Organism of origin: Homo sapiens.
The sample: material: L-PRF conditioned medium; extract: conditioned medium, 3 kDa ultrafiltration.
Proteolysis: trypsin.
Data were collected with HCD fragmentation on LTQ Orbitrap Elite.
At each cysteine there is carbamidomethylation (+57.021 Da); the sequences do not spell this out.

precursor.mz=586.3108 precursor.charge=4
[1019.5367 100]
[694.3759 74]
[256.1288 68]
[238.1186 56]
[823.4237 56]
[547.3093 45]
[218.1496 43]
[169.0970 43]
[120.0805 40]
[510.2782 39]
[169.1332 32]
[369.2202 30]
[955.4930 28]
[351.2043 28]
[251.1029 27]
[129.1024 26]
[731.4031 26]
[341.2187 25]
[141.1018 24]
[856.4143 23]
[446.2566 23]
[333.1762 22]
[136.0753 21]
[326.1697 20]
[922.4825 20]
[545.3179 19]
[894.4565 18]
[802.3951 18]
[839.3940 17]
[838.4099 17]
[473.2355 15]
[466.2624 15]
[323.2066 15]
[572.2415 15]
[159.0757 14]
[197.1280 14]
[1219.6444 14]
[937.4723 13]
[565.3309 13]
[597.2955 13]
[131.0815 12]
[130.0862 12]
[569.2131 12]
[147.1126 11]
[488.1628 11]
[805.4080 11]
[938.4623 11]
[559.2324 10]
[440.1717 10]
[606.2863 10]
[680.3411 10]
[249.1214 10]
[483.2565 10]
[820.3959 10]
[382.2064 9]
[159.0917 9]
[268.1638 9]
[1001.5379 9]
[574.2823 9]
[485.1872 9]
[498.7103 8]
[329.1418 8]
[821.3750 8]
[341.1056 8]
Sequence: ASGPGLNTTGVPASLPVEFTIDAK
Probability correct: 0.99
Modified residues: none
Chemical formula: C104H168N26O35
Calculated mass: 2341.2165 Da
Mass error: -1.0 ppm
Bond coverage: 15 of 23
Source protein: Filamin-A (FLNA, P21333)
Residues: 1550-1573
Order not shown by the fragments: A1-S2, G3-L6, T8-G10, P12-A13, S14-L15
Assignments:
[1019.5367 100] = y9
[694.3759 74] = y6
[256.1288 68] = internal-PAS
[238.1186 56] = internal-PAS-H2O
[823.4237 56] = y7
[547.3093 45] = y5
[218.1496 43] = y2
[169.0970 43] = internal-PA
[120.0805 40] = imm. F
[510.2782 39] = y9^2+
[169.1332 32] = internal-VP-CO
[369.2202 30] = none
[955.4930 28] = b11
[351.2043 28] = none
[251.1029 27] = none
[129.1024 26] = y1-H2O
[731.4031 26] = none
[341.2187 25] = none
[141.1018 24] = internal-PA-CO
[856.4143 23] = b10
[446.2566 23] = y4
[333.1762 22] = y3
[136.0753 21] = none
[326.1697 20] = internal-PVE
[922.4825 20] = y8
[545.3179 19] = none
[894.4565 18] = none
[802.3951 18] = none
[839.3940 17] = b10-NH3
[838.4099 17] = b10-H2O
[473.2355 15] = internal-PVEF
[466.2624 15] = internal-PASLP
[323.2066 15] = none
[572.2415 15] = none
[159.0757 14] = b2
[197.1280 14] = internal-VP
[1219.6444 14] = y11
[937.4723 13] = b11-H2O
[565.3309 13] = internal-PASLPV
[597.2955 13] = b7
[131.0815 12] = a2
[130.0862 12] = y1-NH3
[569.2131 12] = none
[147.1126 11] = y1
[488.1628 11] = none
[805.4080 11] = y7-H2O
[938.4623 11] = b11-NH3
[559.2324 10] = none
[440.1717 10] = none
[606.2863 10] = none
[680.3411 10] = b8-H2O
[249.1214 10] = internal-FT
[483.2565 10] = b6
[820.3959 10] = none
[382.2064 9] = internal-PGLN
[159.0917 9] = none
[268.1638 9] = internal-PGL
[1001.5379 9] = y9-H2O
[574.2823 9] = internal-PVEFT
[485.1872 9] = none
[498.7103 8] = none
[329.1418 8] = none
[821.3750 8] = none
[341.1056 8] = none